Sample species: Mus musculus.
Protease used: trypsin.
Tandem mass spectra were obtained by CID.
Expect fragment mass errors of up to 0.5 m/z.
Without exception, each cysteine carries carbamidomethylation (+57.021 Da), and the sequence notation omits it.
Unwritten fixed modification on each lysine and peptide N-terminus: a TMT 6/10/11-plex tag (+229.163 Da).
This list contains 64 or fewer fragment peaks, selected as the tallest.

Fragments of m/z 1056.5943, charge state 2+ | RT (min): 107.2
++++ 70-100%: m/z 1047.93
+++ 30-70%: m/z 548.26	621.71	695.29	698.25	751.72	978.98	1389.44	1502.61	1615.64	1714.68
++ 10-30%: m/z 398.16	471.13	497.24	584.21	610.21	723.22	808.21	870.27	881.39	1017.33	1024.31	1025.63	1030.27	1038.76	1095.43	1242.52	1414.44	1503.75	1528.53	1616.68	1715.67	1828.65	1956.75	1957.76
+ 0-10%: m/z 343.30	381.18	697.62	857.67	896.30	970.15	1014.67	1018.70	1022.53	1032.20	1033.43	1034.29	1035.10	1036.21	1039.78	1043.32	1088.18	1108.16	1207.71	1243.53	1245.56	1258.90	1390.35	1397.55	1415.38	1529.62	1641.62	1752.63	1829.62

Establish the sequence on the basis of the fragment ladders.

The precursor ion at m/z 1056.5943 carries charge 2+, so its neutral mass is 2111.174 Da.

y ladder as read from the C-terminus, with water plus a proton (19.018) as the base:
y(n) 398.16: +379.14 = unidentified residues
y(n) 497.24: +99.08 = V
y(n) 610.21: +112.97 = L/I
y(n) 723.22: +113.01 = L/I
y(n) 870.27: +147.05 = F
y(n) 1017.33: +147.06 = F
y(n) 1088.18: +70.85 = A
y(n) 1414.44: +326.26 = a gap consistent with Y + Y
y(n) 1528.53: +114.09 = N
y(n) 1641.62: +113.09 = L/I
Going from the last y ion to the whole peptide (MH+): 470.56 = a gap consistent with L/I + Q, after taking off the terminal +229.16

b-ion series, N-terminus onward, starting at 1.007 (a proton):
b2 471.13: +470.12 = a gap consistent with L/I + Q, after taking off the terminal +229.16
b3 584.21: +113.08 = L/I
b4 698.25: +114.04 = N
b6 896.30: +198.05 = a gap consistent with P + T, or V + V
b7 1024.31: +128.01 = Q
b8 1095.43: +71.12 = A
b9 1242.52: +147.09 = F
b10 1389.44: +146.92 = F
b11 1502.61: +113.17 = L/I
b12 1615.64: +113.03 = L/I
b13 1714.68: +99.04 = V
b14 1828.65: +113.97 = N
b15 1956.75: +128.10 = Q
The gap from the last b ion to the whole peptide (MH+, less water) is 137.42, which corresponds to H

That gives [gap 470.12]LN[gap 198.05]QAFFLLVNQH; these steps do not settle the rest. I and L are not distinguished.

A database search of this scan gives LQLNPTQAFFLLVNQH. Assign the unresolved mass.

470.12: (tmt)-LQ, 470.306 by calculation
198.05: PT, 198.100 by calculation
Its calculated mass is 2111.173 Da, and the precursor gives 2111.174.

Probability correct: 99%
Peak identities: 398.16 = y3 | 497.24 = y4 | 610.21 = y5 | 723.22 = y6 | 870.27 = y7 | 1017.33 = y8 | 1088.18 = y9 | 1414.44 = y12 | 1528.53 = y13 | 1641.62 = y14 | 471.13 = b2 | 584.21 = b3 | 698.25 = b4 | 896.30 = b6 | 1024.31 = b7 | 1095.43 = b8 | 1242.52 = b9 | 1389.44 = b10 | 1502.61 = b11 | 1615.64 = b12 | 1714.68 = b13 | 1828.65 = b14 | 1956.75 = b15 | 1397.55 = y12-NH3 | 1752.63 = y15-NH3 | 1243.53 = b9 13C | 1390.35 = b10 13C | 1415.38 = y12 13C | 1503.75 = b11 13C | 1529.62 = y13 13C | 1616.68 = b12 13C | 1715.67 = b13 13C | 1829.62 = b14 13C | 1957.76 = b15 13C